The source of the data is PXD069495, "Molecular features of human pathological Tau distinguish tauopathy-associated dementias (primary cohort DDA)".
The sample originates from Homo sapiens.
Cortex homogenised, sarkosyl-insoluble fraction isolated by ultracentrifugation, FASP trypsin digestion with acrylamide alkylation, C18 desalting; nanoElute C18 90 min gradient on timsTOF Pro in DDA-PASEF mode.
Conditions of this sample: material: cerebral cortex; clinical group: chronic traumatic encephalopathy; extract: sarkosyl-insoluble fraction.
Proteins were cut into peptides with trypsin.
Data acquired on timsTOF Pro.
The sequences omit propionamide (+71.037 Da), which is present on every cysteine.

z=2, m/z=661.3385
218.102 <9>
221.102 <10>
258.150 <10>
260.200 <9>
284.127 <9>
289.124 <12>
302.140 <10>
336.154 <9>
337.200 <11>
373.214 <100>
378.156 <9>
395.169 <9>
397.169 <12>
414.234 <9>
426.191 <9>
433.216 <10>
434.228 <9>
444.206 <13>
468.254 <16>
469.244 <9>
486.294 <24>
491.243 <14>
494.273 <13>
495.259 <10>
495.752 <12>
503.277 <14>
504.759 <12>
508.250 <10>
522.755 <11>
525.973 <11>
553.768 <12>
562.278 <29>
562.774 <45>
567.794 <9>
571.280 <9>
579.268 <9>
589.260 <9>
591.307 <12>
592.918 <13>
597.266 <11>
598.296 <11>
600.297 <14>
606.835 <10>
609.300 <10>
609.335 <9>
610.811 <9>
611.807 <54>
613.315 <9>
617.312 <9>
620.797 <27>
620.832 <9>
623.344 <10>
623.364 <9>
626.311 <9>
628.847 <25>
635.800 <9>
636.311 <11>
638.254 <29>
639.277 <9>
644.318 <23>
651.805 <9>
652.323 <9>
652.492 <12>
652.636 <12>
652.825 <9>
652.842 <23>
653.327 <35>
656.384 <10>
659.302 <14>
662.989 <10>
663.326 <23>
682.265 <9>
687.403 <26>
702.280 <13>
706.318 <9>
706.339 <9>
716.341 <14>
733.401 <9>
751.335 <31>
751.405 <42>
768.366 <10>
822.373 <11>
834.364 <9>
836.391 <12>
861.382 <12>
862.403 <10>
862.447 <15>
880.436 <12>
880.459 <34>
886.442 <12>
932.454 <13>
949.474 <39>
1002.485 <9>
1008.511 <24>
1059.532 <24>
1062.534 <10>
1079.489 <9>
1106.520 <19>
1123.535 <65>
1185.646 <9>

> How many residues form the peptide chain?
11 amino acid residues.

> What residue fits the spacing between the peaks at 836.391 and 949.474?
Gap of 113.083 observed, consistent with residue mass 113.084 for leucine or isoleucine (L/I).

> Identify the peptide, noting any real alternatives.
{"VVDQEQHLPEK": 0.99}

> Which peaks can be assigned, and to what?
y2-H2O	258.150
y3	373.214
int. EQH	395.169
y4	486.294
y8-H2O²⁺	495.752
y8²⁺	504.759
int. EQHL	508.250
y9-NH3²⁺	553.768
y9²⁺	562.278
b5	571.280
y10²⁺	611.807
y5	623.344
precursor-H2O²⁺	652.323
precursor-NH3²⁺	652.825
y6-H2O	733.401
y6	751.405
b7	836.391
y7-H2O	862.447
y7	880.459
b8-NH3	932.454
b8	949.474
y8	1008.511
y9-NH3	1106.520
y9	1123.535

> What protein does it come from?
Intermembrane lipid transfer protein VPS13A (VPS13A, Q96RL7), residues 125 to 135.

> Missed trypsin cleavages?
No site was missed.

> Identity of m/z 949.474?
Ion b8 is the peak at m/z 949.474: the first 8 residues (VVDQEQHL), charge 1+.